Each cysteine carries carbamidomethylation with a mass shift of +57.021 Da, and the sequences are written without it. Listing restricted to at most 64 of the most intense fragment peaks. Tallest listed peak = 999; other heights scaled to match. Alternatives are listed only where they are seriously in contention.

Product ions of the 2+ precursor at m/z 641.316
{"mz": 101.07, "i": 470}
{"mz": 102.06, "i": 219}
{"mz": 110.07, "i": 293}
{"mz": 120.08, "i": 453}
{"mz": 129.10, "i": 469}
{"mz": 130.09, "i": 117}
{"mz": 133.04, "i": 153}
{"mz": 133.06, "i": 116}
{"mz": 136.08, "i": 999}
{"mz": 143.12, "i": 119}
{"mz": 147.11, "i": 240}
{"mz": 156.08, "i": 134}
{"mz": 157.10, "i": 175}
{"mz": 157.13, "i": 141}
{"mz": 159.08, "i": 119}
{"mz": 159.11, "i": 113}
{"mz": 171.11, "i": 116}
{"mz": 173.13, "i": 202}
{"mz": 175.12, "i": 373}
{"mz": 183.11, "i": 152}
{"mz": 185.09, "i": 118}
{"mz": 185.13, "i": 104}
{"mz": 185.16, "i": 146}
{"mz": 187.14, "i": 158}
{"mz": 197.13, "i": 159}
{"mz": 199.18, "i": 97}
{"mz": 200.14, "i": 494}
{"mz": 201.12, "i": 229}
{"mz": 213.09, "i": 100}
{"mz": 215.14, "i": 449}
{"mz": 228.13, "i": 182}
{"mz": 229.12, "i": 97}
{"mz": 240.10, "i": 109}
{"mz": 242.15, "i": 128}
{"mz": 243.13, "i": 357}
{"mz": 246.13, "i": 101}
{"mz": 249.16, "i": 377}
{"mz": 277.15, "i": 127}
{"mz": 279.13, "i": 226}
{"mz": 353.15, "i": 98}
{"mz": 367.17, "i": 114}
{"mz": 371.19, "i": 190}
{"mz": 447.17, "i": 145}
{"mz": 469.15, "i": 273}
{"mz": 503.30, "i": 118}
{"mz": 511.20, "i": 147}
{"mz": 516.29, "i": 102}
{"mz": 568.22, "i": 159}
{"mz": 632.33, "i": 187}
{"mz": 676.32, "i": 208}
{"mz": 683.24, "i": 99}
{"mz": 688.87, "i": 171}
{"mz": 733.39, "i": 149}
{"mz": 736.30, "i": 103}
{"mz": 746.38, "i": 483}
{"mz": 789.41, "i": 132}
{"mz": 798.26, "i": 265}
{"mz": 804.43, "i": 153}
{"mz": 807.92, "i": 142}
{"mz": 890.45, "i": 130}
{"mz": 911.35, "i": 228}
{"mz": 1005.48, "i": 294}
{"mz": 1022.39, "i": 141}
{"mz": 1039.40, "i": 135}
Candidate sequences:
* LYDTLCNINR	confident, 99%
Chemical formula: C54H88N16O18S
Theoretical neutral mass: 1280.6183 Da
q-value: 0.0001
Source protein: Uncharacterized protein (GL50803_0096732, A8BMA4)
Residues: 1584-1593
Ion assignments:
- 133.04: immonium C(cam)
- 136.08: immonium Y
- 175.12: y1+
- 249.16: a2+
- 277.15: b2+
- 516.29: y4+
- 676.32: y5+
- 789.41: y6+
- 890.45: y7+
- 1005.48: y8+

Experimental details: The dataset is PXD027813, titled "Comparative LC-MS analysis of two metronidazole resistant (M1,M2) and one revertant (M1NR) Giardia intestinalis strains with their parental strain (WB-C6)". This sample is of Giardia lamblia ATCC 50803 origin. Experimental condition: material: trophozoite cells; medium: TYI-S-33; strain: WB-C6; genotype: parental, metronidazole sensitive. Peptides were produced with trypsin as the protease. Run on Q Exactive Plus, fragmented with HCD.